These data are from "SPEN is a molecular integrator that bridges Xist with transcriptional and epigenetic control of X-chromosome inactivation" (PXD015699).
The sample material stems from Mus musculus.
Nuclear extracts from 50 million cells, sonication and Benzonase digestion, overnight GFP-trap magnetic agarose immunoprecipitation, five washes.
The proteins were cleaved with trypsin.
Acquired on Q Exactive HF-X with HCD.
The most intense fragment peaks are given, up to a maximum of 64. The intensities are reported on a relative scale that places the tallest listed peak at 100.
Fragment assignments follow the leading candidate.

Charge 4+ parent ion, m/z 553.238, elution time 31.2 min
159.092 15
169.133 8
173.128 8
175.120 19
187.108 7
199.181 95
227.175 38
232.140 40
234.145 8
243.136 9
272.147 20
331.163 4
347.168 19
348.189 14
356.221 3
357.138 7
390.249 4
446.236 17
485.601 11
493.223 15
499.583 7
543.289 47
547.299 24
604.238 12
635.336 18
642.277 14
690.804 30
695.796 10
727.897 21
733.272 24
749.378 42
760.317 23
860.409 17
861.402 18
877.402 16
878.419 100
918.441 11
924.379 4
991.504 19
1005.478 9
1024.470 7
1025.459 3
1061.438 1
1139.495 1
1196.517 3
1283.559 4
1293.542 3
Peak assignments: y1 +R (175.12), y3 +KS (390.25), y8 (877.40), y9 +F (1024.47), y10 +D (1139.50), y11 +G (1196.52), y12 +S (1283.56), y12 2+ (642.28), y13 2+ +P (690.80), y14 3+ +P (493.22), b5 (604.24)
Putative peptide: KNDMDEPPSGDFGGDEEKSR (0.99)
Elemental formula: C89H136N26O38S
Source protein: Chromodomain-helicase-DNA-binding protein 4 (Chd4, Q6PDQ2)
Species: Mus musculus